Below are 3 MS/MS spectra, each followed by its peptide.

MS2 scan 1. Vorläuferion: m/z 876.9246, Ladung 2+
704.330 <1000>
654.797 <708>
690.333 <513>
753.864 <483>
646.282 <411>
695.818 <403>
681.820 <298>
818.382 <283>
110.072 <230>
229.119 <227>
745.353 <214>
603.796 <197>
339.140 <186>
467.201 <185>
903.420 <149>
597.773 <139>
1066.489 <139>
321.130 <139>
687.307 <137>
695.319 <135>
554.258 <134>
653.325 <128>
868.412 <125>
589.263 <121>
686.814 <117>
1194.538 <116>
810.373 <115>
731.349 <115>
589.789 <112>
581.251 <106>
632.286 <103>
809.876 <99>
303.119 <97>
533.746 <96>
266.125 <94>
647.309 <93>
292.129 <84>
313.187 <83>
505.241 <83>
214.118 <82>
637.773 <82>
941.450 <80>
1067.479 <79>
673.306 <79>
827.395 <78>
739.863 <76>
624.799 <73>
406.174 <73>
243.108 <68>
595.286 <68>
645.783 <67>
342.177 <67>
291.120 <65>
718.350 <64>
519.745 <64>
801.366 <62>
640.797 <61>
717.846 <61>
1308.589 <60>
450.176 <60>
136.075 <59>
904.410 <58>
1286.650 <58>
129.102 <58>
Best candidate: NSHQNKGHYQNVVEV, confident
Cleavages seen: 10 of 14
Specificity: one end was not made by the enzyme
Fragment assignments: 110.072 Imm-H; 136.075 Imm-Y; 214.118 internal NV; 229.119 y2-H2O; 243.108 internal QN; 266.125 internal HQ; 292.129 internal YQ; 313.187 internal NVV; 321.130 b3-H2O; 339.140 b3; 342.177 internal QNV; 406.174 internal YQN; 450.176 b4-NH3; 467.201 b4; 505.241 internal YQNV; 533.746 b9²⁺; 581.251 b5; 589.263 b10-NH3²⁺; 597.773 b10²⁺; 645.783 b11-H2O²⁺; 646.282 b11-NH3²⁺; 654.797 b11²⁺; 695.319 b12-H2O²⁺; 695.818 b12-NH3²⁺; 704.330 b12²⁺; 745.353 b13-NH3²⁺; 753.864 b13²⁺; 809.876 b14-NH3²⁺; 810.373 b14-NH3²⁺ iso1; 818.382 b14²⁺; 868.412 p-NH3²⁺; 903.420 b8; 1066.489 b9; 1194.538 b10; 1286.650 y11; 1308.589 b11

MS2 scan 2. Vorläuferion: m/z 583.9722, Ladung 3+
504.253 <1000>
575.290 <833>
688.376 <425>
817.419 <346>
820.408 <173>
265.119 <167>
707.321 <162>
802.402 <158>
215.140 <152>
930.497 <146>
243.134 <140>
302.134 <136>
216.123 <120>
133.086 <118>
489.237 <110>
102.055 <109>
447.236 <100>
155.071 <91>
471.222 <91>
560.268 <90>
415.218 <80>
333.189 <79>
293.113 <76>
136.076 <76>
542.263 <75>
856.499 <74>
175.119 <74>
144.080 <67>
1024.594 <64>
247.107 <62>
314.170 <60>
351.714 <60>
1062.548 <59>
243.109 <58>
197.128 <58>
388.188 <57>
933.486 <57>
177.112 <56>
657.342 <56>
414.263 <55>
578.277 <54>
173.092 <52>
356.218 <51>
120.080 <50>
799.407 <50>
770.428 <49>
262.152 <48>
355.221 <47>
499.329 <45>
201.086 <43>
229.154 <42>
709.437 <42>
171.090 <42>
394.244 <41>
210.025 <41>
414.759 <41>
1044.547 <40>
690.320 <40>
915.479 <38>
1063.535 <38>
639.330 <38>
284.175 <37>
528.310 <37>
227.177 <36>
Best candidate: EYLTAEILELAGNASR, confident
Cleavages seen: 12 of 15
Specificity: one end was not made by the enzyme
Fragment assignments: 102.055 a1; 136.076 Imm-Y; 173.092 internal TA; 175.119 y1; 197.128 internal LT-H2O; 201.086 internal AE; 215.140 internal LT; 227.177 internal IL; 243.109 internal AGN; 243.134 internal EI; 262.152 y2; 265.119 a2; 293.113 b2; 302.134 internal TAE; 314.170 internal AEI; 333.189 y3; 356.218 internal EIL; 388.188 b3-H2O; 415.218 internal LTAE; 447.236 y4; 489.237 b4-H2O; 504.253 y5; 560.268 b5-H2O; 575.290 y6; 578.277 b5; 688.376 y7; 707.321 b6; 799.407 y8-H2O; 802.402 b7-H2O; 817.419 y8; 820.408 b7; 915.479 b8-H2O; 930.497 y9; 933.486 b8; 1062.548 b9

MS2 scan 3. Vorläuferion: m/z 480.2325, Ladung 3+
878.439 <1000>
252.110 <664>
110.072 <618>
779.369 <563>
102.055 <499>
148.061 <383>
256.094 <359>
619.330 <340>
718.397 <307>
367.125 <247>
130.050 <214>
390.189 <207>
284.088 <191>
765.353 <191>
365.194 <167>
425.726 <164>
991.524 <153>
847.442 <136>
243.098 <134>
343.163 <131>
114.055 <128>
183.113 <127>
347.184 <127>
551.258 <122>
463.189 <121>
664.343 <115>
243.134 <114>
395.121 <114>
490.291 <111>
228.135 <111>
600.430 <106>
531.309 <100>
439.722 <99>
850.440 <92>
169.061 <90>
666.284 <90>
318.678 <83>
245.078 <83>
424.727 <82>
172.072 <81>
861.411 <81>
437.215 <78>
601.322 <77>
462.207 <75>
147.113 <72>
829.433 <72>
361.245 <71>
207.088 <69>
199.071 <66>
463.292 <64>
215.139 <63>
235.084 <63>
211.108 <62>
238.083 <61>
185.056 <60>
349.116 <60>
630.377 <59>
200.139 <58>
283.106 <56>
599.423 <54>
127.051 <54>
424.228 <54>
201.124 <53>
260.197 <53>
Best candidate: LGEHNIDVLEGNE, confident
Cleavages seen: 7 of 12
Specificity: one end was not made by the enzyme
Fragment assignments: 102.055 Imm-E; 110.072 Imm-H; 130.050 y1-H2O; 148.061 y1; 245.078 y2-NH3; 343.163 internal NID; 365.194 internal HNI; 390.189 b7²⁺; 437.215 b4; 439.722 b8²⁺; 551.258 b5; 664.343 b6; 779.369 b7; 850.440 a8; 861.411 b8-NH3; 878.439 b8; 991.524 b9

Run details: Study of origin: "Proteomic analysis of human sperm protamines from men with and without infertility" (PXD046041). Biological source: Homo sapiens. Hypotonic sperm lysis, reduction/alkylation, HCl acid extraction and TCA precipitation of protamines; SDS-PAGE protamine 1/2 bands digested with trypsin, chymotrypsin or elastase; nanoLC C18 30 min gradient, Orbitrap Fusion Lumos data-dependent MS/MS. Protease used: trypsin. The spectra were recorded on Orbitrap Fusion Lumos.